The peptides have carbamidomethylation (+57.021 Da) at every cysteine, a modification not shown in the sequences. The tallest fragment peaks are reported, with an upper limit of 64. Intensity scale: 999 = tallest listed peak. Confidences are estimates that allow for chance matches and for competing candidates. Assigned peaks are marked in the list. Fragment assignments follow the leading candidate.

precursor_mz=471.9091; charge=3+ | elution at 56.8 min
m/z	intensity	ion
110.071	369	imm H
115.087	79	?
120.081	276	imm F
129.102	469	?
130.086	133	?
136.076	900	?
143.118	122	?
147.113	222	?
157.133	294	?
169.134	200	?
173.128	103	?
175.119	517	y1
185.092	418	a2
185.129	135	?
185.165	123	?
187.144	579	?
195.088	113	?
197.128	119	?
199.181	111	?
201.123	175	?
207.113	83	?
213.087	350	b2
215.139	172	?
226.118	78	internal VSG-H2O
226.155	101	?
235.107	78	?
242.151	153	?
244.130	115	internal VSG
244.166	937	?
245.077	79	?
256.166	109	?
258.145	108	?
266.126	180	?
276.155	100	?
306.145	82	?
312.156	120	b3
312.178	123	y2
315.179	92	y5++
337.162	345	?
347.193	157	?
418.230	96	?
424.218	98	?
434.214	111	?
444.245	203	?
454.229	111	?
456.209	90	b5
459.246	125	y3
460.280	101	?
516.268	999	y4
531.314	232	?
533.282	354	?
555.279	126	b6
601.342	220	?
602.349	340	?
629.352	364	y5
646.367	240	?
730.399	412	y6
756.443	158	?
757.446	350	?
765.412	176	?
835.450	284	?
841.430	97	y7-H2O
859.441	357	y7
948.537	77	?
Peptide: DPVSGVETLGFHR, very high, 99%
Precursor error: +0.5 ppm | Intensity explained: 34% | Bond coverage: 10 of 12
Likely also present: GHAAPVLYAALAEK [z=3] - 147.113 = y1 | 195.088 = b2 | 266.126 = b3 | 276.155 = y2 | 337.162 = b4 | 347.193 = y3 | 434.214 = b5 | 531.314 = y5 | 533.282 = b6 | 602.349 = y6 | 646.367 = b7 | 765.412 = y7

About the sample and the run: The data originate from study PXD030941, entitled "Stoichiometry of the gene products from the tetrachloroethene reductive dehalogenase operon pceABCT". The sample was obtained from Dehalobacter restrictus. The proteins were cleaved with trypsin. Instrument = Orbitrap Exploris 480; fragmentation = HCD.